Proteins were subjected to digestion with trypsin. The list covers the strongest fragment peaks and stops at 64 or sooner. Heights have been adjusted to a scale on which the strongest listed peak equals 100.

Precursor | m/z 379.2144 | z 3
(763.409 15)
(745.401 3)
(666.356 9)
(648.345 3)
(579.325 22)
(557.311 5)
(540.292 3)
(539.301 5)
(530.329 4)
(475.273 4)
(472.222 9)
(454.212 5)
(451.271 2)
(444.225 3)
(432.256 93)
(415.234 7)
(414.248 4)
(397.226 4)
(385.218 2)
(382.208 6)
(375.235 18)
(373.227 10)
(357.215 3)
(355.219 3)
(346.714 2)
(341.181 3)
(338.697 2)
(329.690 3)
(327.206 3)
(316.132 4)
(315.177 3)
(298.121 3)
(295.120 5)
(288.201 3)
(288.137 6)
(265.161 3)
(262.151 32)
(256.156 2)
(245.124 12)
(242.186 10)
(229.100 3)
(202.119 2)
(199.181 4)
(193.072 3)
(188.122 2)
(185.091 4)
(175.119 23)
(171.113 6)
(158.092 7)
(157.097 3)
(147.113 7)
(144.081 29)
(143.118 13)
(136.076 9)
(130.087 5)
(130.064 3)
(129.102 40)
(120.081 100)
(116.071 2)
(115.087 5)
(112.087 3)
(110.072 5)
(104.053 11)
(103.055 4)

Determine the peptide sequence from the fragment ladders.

The precursor sits at m/z 379.2144 with charge 3+, so the neutral mass is 1134.621 Da.

The y ladder begins at 19.018 (water plus a proton) and is read from the C-terminus:
y1 175.119: +156.101 = R
y2 262.151: +87.032 = S
y3 375.235: +113.084 = L/I
y4 432.256: +57.021 = G
y5 579.325: +147.069 = F
y6 666.356: +87.031 = S
y7 763.409: +97.053 = P
From the last y ion up to MH+: 372.22 = a gap (residues unknown)

The b ladder begins at 1.007 (a proton) and is read from the N-terminus:
b2 242.186: +241.179 = a gap (could be K + L/I, in either order)
b3 373.227: +131.041 = M
b5 557.311: +184.084 = a gap (could be P + S, in either order)

So far the sequence reads {241.179}MPSFGLSR, with masses in place of the unread parts. Mass does not tell L from I, so L stands for either.

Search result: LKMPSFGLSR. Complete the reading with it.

241.179 Da is LK, whose residues add up to 241.179.
Calculated mass 1134.622 Da; observed 1134.621 Da.

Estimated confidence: near certain
Peaks accounted for: 104.053 Imm-M, 112.087 Imm-R-17, 120.081 Imm-F, 143.118 internal GL-28, 157.097 internal PS-28, 158.092 y1-17, 171.113 internal GL, 175.119 y1, 185.091 internal PS, 188.122 y3^2+, 229.100 internal MP, 242.186 b2, 245.124 y2-17, 262.151 y2, 298.121 internal MPS-18, 316.132 internal MPS, 355.219 b3-18, 373.227 b3, 375.235 y3, 382.208 y7^2+, 414.248 y4-18, 415.234 y4-17, 432.256 y4, 444.225 internal KMPS, 539.301 b5-18, 557.311 b5, 579.325 y5, 648.345 y6-18, 666.356 y6, 745.401 y7-18, 763.409 y7